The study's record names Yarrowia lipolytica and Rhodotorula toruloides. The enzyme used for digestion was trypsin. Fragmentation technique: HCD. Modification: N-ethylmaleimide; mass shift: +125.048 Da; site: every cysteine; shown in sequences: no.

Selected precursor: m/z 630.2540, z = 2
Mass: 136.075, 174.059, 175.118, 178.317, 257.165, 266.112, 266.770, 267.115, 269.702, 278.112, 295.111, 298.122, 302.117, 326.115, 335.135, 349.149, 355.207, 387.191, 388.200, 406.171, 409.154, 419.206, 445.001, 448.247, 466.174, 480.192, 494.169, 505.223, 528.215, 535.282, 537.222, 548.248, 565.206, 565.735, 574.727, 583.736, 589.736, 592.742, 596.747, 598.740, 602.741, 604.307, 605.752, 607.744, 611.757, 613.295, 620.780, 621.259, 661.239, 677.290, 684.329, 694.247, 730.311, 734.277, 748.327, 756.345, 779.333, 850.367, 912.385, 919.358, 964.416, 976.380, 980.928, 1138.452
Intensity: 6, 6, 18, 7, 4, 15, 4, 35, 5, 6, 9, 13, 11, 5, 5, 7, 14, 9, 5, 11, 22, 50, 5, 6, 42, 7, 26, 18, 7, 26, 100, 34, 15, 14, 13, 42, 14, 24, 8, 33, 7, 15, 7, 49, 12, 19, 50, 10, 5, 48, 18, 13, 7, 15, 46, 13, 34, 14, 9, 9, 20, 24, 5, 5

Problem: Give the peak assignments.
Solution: 175.118 y1+ | 419.206 y3+ | 548.248 y4+ | 677.290 y5+ | 748.327 y6+ | 976.380 y7+ | 537.222 y8++ | 565.735 y9++ | 355.207 y3-CH4SO+ | 613.295 y5-CH4SO+ | 684.329 y6-CH4SO+ | 730.311 y6-H2O+ | 912.385 y7-CH4SO+ | 505.223 y8-CH4SO++ | 528.215 y8-H2O++ | 266.112 b3-H2O+ | 494.169 b4-H2O+ | 565.206 b5-H2O+ | 694.247 b6-H2O+

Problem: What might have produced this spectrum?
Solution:
* EGPCAEEPM[Oxidation]R	confident

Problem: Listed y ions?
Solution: y1, y3, y4, y5, y6, y7, y8 and y9.